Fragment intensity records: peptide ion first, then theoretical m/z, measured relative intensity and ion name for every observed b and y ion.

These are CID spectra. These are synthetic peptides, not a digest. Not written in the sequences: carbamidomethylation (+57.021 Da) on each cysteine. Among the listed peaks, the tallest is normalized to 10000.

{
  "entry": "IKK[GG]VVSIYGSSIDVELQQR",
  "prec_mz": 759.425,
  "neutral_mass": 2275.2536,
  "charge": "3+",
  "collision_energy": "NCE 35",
  "peak_list": [[242.186,200,"b2"],[242.666,100,"b3(2+)"],[272.664,200,"y4(2+)"],[303.178,1100,"y2"],[337.185,100,"y5(2+)"],[341.734,100,"b5(2+)"],[385.250,300,"b6(2+)"],[386.719,200,"y6(2+)"],[431.236,4299,"y3"],[441.792,500,"b7(2+)"],[444.233,300,"y7(2+)"],[484.324,400,"b3"],[500.775,400,"y8(2+)"],[523.324,1100,"b8(2+)"],[544.320,4299,"y4"],[551.835,400,"b9(2+)"],[583.393,700,"b4"],[587.807,1100,"y10(2+)"],[595.351,1801,"b10(2+)"],[616.318,700,"y11(2+)"],[638.867,2600,"b11(2+)"],[673.363,6499,"y5"],[682.461,2000,"b5"],[695.409,9800,"b12(2+)"],[697.849,1400,"y12(2+)"],[769.493,400,"b6"],[772.431,2800,"y6"],[797.907,500,"y14(2+)"],[802.456,10000,"b14(2+)"],[847.441,500,"y15(2+)"],[866.978,6001,"b15(2+)"],[882.577,1400,"b7"],[887.458,9102,"y7"],[896.976,300,"y16(2+)"],[923.520,6201,"b16(2+)"],[987.549,3501,"b17(2+)"],[1000.542,2900,"y8"],[1018.045,700,"y17(2+)"],[1045.641,1300,"b8"],[1051.578,3999,"b18(2+)"],[1082.092,900,"y18(2+)"],[1087.574,1000,"y9"],[1102.662,500,"b9"],[1174.606,400,"y10"],[1189.694,400,"b10"],[1231.628,500,"y11"],[1276.726,300,"b11"],[1394.691,100,"y12"]]
}

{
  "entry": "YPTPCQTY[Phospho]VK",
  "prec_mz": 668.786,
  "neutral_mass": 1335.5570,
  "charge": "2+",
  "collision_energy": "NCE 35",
  "peak_list": [[246.181,300,"y2"],[261.123,1000,"b2"],[362.171,1899,"b3"],[439.678,700,"y6(2+)"],[459.224,300,"b4"],[488.204,3101,"y7(2+)"],[489.211,900,"y3"],[538.728,4399,"y8(2+)"],[587.254,3401,"y9(2+)"],[590.259,1000,"y4"],[619.254,900,"b5"],[718.317,200,"y5"],[747.313,400,"b6"],[848.361,200,"b7"],[878.348,600,"y6"],[975.401,10000,"y7"],[1076.448,1899,"y8"],[1091.390,1000,"b8"],[1173.501,300,"y9"],[1190.459,1300,"b9"]]
}

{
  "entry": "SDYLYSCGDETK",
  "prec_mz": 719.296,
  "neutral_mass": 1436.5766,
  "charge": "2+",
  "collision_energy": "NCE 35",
  "peak_list": [[248.160,400,"y2"],[366.130,3501,"b3"],[377.203,300,"y3"],[479.214,2500,"b4"],[480.192,800,"y8(2+)"],[492.230,400,"y4"],[549.251,1400,"y5"],[618.266,2000,"y10(2+)"],[642.277,3799,"b5"],[675.780,100,"y11(2+)"],[709.282,1899,"y6"],[729.309,300,"b6"],[796.314,9399,"y7"],[889.340,500,"b7"],[946.361,200,"b8"],[959.378,10000,"y8"],[1061.388,400,"b9"],[1072.462,2100,"y9"],[1190.431,600,"b10"],[1235.525,400,"y10"],[1291.478,400,"b11"]]
}

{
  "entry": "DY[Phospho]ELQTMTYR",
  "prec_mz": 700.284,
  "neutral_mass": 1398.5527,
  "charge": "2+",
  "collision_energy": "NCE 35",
  "peak_list": [[338.182,1700,"y2"],[359.064,1400,"b2"],[439.230,5098,"y3"],[456.734,100,"y7(2+)"],[488.106,4199,"b3"],[570.270,3000,"y4"],[601.191,4600,"b4"],[642.770,400,"y9(2+)"],[671.318,10000,"y5"],[729.249,3301,"b5"],[799.377,5098,"y6"],[830.297,1899,"b6"],[912.461,2200,"y7"],[961.337,2300,"b7"],[1041.503,1700,"y8"],[1062.385,1300,"b8"],[1225.448,600,"b9"]]
}

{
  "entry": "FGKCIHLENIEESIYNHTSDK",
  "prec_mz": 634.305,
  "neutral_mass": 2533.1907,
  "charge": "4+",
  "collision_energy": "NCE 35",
  "peak_list": [[225.613,425,"y4(2+)"],[234.445,213,"y6(3+)"],[262.140,319,"y2"],[288.800,213,"y7(3+)"],[294.143,425,"y5(2+)"],[326.494,106,"y8(3+)"],[333.192,213,"b3"],[349.172,745,"y3"],[351.164,425,"y6(2+)"],[355.505,213,"y9(3+)"],[372.187,1383,"b6(2+)"],[398.519,213,"y10(3+)"],[404.878,213,"b10(3+)"],[428.729,2234,"b7(2+)"],[432.696,2446,"y7(2+)"],[441.533,532,"y11(3+)"],[447.892,425,"b11(3+)"],[450.219,1702,"y4"],[479.228,745,"y12(3+)"],[489.238,1277,"y8(2+)"],[490.906,532,"b12(3+)"],[493.223,2234,"b4"],[517.242,745,"y13(3+)"],[519.917,851,"b13(3+)"],[532.754,2021,"y9(2+)"],[550.271,3191,"b9(2+)"],[557.612,532,"b14(3+)"],[560.257,319,"y14(3+)"],[587.278,2021,"y5"],[597.275,3403,"y10(2+)"],[606.307,2659,"b5"],[606.813,6172,"b10(2+)"],[611.966,1064,"b15(3+)"],[643.638,425,"y16(3+)"],[649.980,213,"b16(3+)"],[661.797,1064,"y11(2+)"],[671.335,3723,"b11(2+)"],[681.332,532,"y17(3+)"],[695.667,745,"b17(3+)"],[701.321,3618,"y6"],[718.339,1489,"y12(2+)"],[729.349,1595,"b18(3+)"],[734.676,1595,"y18(3+)"],[735.856,3936,"b12(2+)"],[743.366,2128,"b6"],[758.360,425,"b19(3+)"],[775.360,1915,"y13(2+)"],[777.374,2979,"y19(3+)"],[779.372,7979,"b13(2+)"],[796.702,10000,"b20(3+)"],[835.914,4148,"b14(2+)"],[839.881,2128,"y14(2+)"],[856.450,638,"b7"],[864.385,7764,"y7"],[896.423,2234,"y15(2+)"],[917.446,851,"b15(2+)"],[964.953,213,"y16(2+)"],[974.467,958,"b16(2+)"],[977.469,638,"y8"],[985.492,319,"b8"],[1021.495,319,"y17(2+)"],[1042.997,106,"b17(2+)"],[1064.501,851,"y9"],[1093.520,106,"b18(2+)"],[1099.535,319,"b9"],[1101.510,213,"y18(2+)"],[1193.543,319,"y10"],[1194.550,319,"b20(2+)"],[1212.619,319,"b10"],[1322.586,213,"y11"]]
}

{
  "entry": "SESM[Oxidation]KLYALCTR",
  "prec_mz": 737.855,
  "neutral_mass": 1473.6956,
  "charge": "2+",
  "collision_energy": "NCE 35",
  "peak_list": [[276.167,526,"y2"],[436.197,2106,"y3"],[512.784,1053,"y8(2+)"],[549.281,2106,"y4"],[579.244,1053,"b5"],[586.302,1053,"y9(2+)"],[620.318,4736,"y5"],[629.818,7896,"y10(2+)"],[692.328,3157,"b6"],[783.382,10000,"y6"],[855.392,1578,"b7"],[896.466,7368,"y7"],[926.429,1053,"b8"],[1024.561,2106,"y8"],[1039.513,1053,"b9"]]
}